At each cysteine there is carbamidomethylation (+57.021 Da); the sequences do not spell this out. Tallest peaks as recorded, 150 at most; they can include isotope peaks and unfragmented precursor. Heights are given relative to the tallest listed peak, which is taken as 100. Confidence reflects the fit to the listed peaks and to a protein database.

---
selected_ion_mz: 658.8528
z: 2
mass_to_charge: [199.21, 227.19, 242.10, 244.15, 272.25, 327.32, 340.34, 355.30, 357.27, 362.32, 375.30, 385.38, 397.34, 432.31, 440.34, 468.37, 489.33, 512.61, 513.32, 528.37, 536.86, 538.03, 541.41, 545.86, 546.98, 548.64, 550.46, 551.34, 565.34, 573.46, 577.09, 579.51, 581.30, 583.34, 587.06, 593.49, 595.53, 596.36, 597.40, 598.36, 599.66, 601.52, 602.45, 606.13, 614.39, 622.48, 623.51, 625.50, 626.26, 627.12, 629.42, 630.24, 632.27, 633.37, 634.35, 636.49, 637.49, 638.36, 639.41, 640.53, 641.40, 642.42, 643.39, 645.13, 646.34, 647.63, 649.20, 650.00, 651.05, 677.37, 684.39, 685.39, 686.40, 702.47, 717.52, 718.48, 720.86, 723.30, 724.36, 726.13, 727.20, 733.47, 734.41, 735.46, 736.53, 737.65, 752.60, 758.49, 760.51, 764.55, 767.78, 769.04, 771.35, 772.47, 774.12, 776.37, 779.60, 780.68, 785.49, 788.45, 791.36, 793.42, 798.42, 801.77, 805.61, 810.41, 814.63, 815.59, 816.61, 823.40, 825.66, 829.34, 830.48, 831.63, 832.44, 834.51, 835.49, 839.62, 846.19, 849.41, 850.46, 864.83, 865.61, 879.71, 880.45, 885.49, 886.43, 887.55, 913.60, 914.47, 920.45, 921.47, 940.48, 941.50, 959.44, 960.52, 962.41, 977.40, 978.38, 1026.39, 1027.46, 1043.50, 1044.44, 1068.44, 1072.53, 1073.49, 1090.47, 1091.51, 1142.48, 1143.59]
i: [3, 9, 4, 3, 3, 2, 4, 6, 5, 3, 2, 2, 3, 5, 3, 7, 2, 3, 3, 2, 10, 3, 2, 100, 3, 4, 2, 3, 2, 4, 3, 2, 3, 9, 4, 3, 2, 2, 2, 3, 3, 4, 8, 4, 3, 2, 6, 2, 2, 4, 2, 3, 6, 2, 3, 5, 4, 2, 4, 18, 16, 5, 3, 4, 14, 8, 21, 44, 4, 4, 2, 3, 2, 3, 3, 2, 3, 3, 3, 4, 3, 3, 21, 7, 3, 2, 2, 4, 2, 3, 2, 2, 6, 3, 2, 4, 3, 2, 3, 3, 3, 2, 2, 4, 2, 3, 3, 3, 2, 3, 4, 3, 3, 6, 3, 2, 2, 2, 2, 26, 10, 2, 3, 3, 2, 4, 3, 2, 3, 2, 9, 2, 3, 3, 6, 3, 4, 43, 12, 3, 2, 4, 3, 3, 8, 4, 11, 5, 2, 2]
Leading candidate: LLIGADGMNSAVR
Confidence in the match: 0.99
Monoisotopic mass: 1315.6918 Da
Explained intensity: 49%
Neutral mass: 1315.691 Da
Fragment matches:
- 199.21: a2
- 227.19: b2
- 340.34: b3
- 397.34: b4
- 432.31: y4
- 440.34: a5
- 468.37: b5
- 536.86: y11-H2O(2+)
- 545.86: y11(2+)
- 565.34: b6-H2O
- 583.34: b6
- 640.53: b7
- 650.00: prec-H2O(2+)
- 677.37: y6
- 734.41: y7
- 735.46: y7 isotope
- 771.35: b8
- 772.47: b8 isotope
- 849.41: y8
- 850.46: y8 isotope
- 885.49: b9
- 920.45: y9
- 921.47: y9 isotope
- 959.44: y10-H2O
- 977.40: y10
- 978.38: y10 isotope
- 1043.50: b11
- 1044.44: b11 isotope
- 1072.53: y11-H2O
- 1090.47: y11
- 1091.51: y11 isotope

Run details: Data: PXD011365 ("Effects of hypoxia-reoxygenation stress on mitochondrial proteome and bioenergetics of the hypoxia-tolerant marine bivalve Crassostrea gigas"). The sample is from Magallana gigas. Sample conditions: material: gill mitochondria; extract: phosphoprotein-enriched mitochondrial proteins. Proteolysis was carried out with trypsin. The fragment scans are low resolution (about ±0.5 m/z).